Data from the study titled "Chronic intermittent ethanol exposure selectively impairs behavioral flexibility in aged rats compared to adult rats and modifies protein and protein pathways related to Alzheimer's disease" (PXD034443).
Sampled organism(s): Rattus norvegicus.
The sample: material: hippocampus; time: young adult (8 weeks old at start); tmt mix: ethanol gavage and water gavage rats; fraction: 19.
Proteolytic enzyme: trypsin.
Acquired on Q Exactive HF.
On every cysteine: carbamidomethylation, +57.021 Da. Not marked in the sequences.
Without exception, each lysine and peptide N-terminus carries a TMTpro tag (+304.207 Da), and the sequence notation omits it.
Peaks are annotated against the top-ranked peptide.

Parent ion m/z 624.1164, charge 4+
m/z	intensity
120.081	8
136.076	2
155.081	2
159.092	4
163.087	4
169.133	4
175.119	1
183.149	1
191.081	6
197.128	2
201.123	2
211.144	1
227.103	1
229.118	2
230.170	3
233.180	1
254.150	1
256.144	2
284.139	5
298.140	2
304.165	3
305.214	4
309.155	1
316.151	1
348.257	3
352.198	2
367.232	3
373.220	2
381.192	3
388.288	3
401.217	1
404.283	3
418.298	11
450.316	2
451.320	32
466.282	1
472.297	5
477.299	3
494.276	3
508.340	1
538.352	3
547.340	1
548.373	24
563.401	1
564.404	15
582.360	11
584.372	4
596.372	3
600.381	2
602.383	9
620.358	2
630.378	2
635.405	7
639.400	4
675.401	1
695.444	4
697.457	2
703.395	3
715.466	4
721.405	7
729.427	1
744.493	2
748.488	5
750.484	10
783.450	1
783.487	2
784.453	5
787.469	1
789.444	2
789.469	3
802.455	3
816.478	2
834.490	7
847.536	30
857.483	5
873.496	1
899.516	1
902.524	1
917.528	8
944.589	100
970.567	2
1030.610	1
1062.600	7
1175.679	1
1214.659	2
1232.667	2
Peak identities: y1 +K 451.320, y2 +P 548.373, y3 +S 635.405, y4 +L 748.488, b1 +L 418.298, b3 +PS 602.383, b4 +I 715.466, b6 +SD 917.528, b7 +L 1030.610, b9 +DS 1232.667, b3-H2O 584.372, b4-H2O 697.457, b6-H2O 899.516, b9-H2O 1214.659, int GPV 254.150, int ISD-H2O 298.140, int ISD 316.151, int GPVL 367.232, int FGPV 401.217, immonium F 120.081, tag ion 305.214
Peptide call: LPSISDLDSIFGPVLSPK
Posterior probability: 0.99
Alternatives: none
Modifications: only the fixed ones
Mass error: -0.9 ppm
Bond coverage: 10 of 17
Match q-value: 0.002
Measured neutral mass: 2492.436 Da
Residues whose order the peaks leave open: P2-S3, S5-D6, D8-S9, I10-V14
Apparently also in the isolation window: ELQNLIQELLQAR, 3+, precursor 624.70. Ions: y1 175.119, b2 547.340, y5 600.381, b3 675.401, y6 729.427, b4 789.444, y7 857.483, b5 902.524, y8 970.567